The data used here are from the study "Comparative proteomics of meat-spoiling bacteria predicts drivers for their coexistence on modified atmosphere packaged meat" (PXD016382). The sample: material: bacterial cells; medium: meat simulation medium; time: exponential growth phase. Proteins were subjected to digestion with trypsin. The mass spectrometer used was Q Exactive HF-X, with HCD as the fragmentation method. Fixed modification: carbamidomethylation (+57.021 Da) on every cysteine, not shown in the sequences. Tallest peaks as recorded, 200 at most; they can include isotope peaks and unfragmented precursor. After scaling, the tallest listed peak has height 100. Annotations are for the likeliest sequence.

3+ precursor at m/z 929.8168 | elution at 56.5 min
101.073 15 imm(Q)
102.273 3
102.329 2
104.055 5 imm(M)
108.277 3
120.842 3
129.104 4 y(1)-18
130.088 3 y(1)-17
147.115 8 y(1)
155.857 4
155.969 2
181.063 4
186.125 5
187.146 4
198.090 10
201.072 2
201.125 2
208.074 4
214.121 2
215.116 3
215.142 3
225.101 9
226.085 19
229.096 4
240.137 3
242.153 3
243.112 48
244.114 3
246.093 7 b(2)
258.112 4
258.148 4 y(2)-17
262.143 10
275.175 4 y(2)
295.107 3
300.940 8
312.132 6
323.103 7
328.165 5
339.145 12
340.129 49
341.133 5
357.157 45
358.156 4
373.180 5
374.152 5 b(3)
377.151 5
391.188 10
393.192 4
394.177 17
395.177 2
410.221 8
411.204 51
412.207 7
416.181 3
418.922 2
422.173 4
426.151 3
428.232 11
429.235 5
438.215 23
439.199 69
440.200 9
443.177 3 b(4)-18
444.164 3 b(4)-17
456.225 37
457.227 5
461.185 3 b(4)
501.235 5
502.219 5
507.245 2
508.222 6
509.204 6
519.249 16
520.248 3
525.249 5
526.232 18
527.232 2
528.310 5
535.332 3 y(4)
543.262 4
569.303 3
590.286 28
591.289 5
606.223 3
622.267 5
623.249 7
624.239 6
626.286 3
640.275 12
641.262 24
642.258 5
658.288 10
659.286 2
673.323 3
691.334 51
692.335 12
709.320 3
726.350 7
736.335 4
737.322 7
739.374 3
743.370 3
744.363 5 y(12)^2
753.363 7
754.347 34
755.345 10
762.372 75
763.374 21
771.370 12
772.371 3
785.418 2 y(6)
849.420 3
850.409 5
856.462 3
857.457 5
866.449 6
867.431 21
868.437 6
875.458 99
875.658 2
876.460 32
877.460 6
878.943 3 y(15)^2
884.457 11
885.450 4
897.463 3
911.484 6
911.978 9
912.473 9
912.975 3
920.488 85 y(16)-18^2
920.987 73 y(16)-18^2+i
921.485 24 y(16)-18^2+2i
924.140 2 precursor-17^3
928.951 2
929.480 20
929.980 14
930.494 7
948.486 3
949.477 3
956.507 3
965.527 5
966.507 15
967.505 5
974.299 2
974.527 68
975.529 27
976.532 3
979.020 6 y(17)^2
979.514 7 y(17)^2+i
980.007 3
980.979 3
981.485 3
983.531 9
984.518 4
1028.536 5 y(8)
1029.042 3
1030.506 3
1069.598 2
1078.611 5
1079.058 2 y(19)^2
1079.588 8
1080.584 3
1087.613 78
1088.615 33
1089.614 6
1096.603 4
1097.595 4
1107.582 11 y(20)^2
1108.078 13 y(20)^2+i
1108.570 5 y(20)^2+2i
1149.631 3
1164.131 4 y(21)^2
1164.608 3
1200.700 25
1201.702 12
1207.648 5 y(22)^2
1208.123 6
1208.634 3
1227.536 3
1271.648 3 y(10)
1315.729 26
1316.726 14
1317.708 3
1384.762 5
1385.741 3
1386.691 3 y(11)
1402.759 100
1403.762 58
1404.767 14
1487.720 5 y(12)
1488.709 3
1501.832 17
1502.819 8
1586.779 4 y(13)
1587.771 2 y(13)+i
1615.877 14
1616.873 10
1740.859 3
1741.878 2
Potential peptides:
1) MNQSLGTVVTGIVTDENDKSYFIQK | 90%
Mods: none
Formula: C121H195N31O42S
Calculated monoisotopic mass: 2786.3797 Da
Precursor mass error: +17.5 ppm
Share of listed intensity explained: 15%
Neutral mass: 2786.429 Da
Order not fixed by the main ion series: M1-N2, T7-V8, V9-T10, G11-I12, E16-N17, D18-K19, S20-Y21, F22-I23
Probable second peptide in the scan: QNNVSDILVLATAQEDK [z=2] - 243.112 (b(2)) | 262.143 (y(2)) | 357.157 (b(3)) | 391.188 (y(3)) | 456.225 (b(4)) | 519.249 (y(4)) | 543.262 (b(5)) | 590.286 (y(5)) | 658.288 (b(6)) | 691.334 (y(6)) | 762.372 (y(7)) | 771.370 (b(7)) | 875.458 (y(8)) | 884.457 (b(8)) | 974.527 (y(9)) | 983.531 (b(9)) | 1087.613 (y(10)) | 1200.700 (y(11)) | 1315.729 (y(12)) | 1402.759 (y(13)) | 1501.832 (y(14)) | 1615.877 (y(15))